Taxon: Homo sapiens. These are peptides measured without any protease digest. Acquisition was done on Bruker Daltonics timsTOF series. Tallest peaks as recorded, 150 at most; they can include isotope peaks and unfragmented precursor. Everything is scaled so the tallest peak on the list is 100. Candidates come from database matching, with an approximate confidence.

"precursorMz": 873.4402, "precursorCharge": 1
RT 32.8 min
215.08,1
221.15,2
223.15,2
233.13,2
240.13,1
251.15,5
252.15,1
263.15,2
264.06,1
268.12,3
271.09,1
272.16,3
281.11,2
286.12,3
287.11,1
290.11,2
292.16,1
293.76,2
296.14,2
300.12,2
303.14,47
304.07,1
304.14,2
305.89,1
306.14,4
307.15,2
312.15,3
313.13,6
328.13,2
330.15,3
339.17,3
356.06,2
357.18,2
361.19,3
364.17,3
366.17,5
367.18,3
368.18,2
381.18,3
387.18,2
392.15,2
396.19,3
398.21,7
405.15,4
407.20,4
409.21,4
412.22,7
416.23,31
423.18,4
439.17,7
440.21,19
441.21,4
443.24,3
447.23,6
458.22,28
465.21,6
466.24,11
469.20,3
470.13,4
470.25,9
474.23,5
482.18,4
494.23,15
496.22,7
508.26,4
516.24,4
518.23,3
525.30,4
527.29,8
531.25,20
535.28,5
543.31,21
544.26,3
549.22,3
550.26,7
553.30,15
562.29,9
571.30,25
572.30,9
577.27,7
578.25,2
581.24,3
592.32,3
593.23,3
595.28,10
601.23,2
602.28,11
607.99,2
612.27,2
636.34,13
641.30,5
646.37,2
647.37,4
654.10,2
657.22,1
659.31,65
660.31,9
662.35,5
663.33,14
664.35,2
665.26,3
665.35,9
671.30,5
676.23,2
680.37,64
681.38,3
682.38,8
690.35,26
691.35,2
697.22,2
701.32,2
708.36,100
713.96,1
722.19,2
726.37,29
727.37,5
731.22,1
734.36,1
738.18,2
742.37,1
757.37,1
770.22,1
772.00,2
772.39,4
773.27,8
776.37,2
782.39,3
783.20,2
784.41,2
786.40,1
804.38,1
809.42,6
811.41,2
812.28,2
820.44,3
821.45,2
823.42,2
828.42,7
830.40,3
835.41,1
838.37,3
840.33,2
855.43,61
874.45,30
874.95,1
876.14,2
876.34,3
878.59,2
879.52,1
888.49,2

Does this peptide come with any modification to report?
No modifications to list.

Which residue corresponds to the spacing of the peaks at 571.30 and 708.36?
Difference 137.06, in line with histidine (H) (residue mass 137.06).

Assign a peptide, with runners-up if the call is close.
1. TIGADLHF 99%

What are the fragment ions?
223.15 int LH-CO, 251.15 int LH, 252.15 int LH M+1, 272.16 b3+, 303.14 y2+, 304.14 y2+ M+1, 366.17 int DLH, 398.21 y3-H2O+, 416.23 y3+, 440.21 b5-H2O+, 441.21 b5-H2O+ M+1, 458.22 b5+, 531.25 y4+, 543.31 a6+, 553.30 b6-H2O+, 571.30 b6+, 572.30 b6+ M+1, 602.28 y5+, 641.30 y6-H2O+, 659.31 y6+, 660.31 y6+ M+1, 680.37 a7+, 681.38 a7+ M+1, 690.35 b7-H2O+, 691.35 b7-H2O+ M+1, 708.36 b7+, 772.39 y7+, 855.43 p-H2O+